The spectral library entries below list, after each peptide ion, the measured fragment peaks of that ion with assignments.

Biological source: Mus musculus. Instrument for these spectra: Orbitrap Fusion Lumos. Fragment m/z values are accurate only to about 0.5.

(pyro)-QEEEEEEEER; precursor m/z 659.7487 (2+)
129.11 -> 34
130.14 -> 25
145.07 -> 7
147.11 -> 33
148.15 -> 8
171.08 -> 9
175.22 -> 16 = y1
185.16 -> 5
186.18 -> 23
187.18 -> 22
195.13 -> 5
199.14 -> 8
201.15 -> 5
204.12 -> 100
205.18 -> 46
206.09 -> 4
213.08 -> 5 = a2
226.14 -> 6
227.12 -> 6
228.20 -> 4
240.20 -> 4
241.10 -> 19 = b2
259.07 -> 9
272.18 -> 4
274.18 -> 8
297.29 -> 5
304.18 -> 13 = y2
317.24 -> 32
318.20 -> 41
319.19 -> 6
324.17 -> 5
342.14 -> 12 = a3
343.23 -> 11
352.11 -> 8 = b3-H2O
370.19 -> 7 = b3
409.23 -> 5
410.11 -> 6
415.27 -> 6 = y3-H2O
427.17 -> 11
428.28 -> 19
429.30 -> 5
432.26 -> 8
433.29 -> 26 = y3
448.83 -> 5
456.16 -> 13
470.29 -> 5
481.21 -> 7 = b4-H2O
499.31 -> 6 = b4
513.32 -> 8
544.23 -> 5 = y4-H2O
551.28 -> 4
562.30 -> 12 = y4
574.16 -> 5
578.16 -> 5
589.18 -> 5
610.62 -> 4
641.33 -> 10
642.29 -> 5
691.40 -> 9 = y5
692.34 -> 5 = y5 isotope
820.34 -> 14 = y6
949.49 -> 7 = y7
951.52 -> 4
1049.63 -> 5
Certainty: 99%